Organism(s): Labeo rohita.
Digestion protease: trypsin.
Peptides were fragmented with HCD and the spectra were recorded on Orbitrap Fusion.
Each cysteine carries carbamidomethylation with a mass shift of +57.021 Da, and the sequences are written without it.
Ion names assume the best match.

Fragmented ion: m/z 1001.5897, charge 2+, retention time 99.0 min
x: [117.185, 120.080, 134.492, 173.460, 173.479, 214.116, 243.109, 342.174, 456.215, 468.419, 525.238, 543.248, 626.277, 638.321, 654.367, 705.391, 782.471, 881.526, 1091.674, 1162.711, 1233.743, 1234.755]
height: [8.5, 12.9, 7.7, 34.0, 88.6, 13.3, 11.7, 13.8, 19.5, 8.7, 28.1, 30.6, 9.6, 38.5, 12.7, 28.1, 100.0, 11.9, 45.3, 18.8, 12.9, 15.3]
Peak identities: y7 = 782.47; y10 +PLV = 1091.67; y11 +A = 1162.71; y12 +A = 1233.74; b2 +[Carbamyl]-AV = 214.12; b4 +NQ = 456.22; b5 +S = 543.25; b5-H2O = 525.24; b6-H2O = 638.32; NQ internal = 243.11; VNQ internal = 342.17; y12+i = 1234.76
Proposed sequence: [Carbamyl]-AVNQSLLAAPLVPPQLTVK
Match confidence: low
Measured neutral mass: 2001.165 Da